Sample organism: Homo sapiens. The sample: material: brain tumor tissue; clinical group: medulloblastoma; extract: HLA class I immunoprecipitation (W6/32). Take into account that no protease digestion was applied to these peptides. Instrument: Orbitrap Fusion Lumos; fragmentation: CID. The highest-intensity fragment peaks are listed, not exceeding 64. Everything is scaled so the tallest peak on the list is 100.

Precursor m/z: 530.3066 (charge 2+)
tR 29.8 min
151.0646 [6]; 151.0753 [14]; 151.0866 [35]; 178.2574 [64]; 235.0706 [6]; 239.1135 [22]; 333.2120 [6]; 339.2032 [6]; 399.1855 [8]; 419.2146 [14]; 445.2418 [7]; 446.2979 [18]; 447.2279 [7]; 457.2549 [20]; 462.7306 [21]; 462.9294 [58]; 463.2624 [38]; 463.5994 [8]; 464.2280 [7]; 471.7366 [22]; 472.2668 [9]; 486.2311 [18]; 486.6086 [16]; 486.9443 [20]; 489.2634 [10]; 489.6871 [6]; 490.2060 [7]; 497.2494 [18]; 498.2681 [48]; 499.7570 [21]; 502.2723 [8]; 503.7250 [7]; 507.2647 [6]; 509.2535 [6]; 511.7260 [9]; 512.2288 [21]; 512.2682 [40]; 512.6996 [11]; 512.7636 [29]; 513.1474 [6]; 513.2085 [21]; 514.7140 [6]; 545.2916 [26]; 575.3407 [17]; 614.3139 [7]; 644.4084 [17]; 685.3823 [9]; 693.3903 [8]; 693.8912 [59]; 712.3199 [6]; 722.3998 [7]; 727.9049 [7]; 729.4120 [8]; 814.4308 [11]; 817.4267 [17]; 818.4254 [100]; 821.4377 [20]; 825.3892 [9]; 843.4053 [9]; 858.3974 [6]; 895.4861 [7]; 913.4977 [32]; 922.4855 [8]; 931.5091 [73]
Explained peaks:
333.2120,y3
339.2032,b3-NH3
446.2979,y4
457.2549,b8²⁺
575.3407,y5
614.3139,b5
814.4308,b7
818.4254,y7
895.4861,b8-H2O
913.4977,b8
931.5091,y8
Interpretation: KINEEISVK, 0.99
Modifications: none | Formula: C46H82N12O16 | Theoretical neutral mass: 1058.5972 Da | Precursor mass error: +1.4 ppm | Matched intensity: 25% | Backbone bonds with an ion: 7 of 8 | Source protein: Heterogeneous nuclear ribonucleoprotein U-like protein 1 (HNRNPUL1, Q9BUJ2) | Position in protein: 262-270 | Precursor neutral mass: 1058.599 Da